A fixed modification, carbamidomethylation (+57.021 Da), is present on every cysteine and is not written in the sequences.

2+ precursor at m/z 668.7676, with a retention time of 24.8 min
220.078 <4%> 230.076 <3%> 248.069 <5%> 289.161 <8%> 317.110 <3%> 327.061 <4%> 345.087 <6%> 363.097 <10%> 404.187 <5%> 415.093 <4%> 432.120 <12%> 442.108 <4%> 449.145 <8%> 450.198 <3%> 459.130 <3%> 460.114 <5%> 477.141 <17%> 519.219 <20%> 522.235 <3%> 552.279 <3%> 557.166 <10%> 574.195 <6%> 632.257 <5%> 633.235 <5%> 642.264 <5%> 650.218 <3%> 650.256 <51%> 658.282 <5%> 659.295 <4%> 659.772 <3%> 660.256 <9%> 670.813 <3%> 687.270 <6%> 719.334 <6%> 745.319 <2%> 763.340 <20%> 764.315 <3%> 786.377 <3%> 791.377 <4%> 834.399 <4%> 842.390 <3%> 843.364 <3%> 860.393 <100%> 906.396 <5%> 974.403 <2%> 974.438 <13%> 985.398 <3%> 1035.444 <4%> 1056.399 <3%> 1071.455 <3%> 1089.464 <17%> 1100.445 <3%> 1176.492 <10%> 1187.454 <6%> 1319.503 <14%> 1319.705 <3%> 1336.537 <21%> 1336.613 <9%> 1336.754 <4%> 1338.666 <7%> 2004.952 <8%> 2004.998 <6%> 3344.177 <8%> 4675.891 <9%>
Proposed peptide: CSDNPIMDDNR 99%
Modifications: only the fixed ones; Chemical formula: C50H81N17O22S2; Mass error: +1.7 ppm; Observed mass: 1335.521 Da; Order not fixed by the main ion series: N10-R11
Peaks accounted for:
m/z 220.078: a2
m/z 230.076: int DN
m/z 248.069: b2
m/z 289.161: y2
m/z 317.110: int SDN
m/z 345.087: b3-H2O
m/z 363.097: b3
m/z 404.187: y3
m/z 449.145: a4
m/z 459.130: b4-H2O
m/z 460.114: b4-NH3
m/z 477.141: b4
m/z 519.219: y4
m/z 557.166: b5-NH3
m/z 574.195: b5
m/z 633.235: y5-NH3
m/z 650.256: y5
m/z 660.256: precursor-NH3++
m/z 687.270: b6
m/z 745.319: y6-H2O
m/z 763.340: y6
m/z 842.390: y7-H2O
m/z 843.364: y7-NH3
m/z 860.393: y7
m/z 974.438: y8
m/z 1071.455: y9-H2O
m/z 1089.464: y9
m/z 1176.492: y10

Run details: The sample material stems from Adineta vaga. Experimental condition: material: whole animal soluble protein extract. The proteins had been digested by trypsin. Instrument | timsTOF Pro.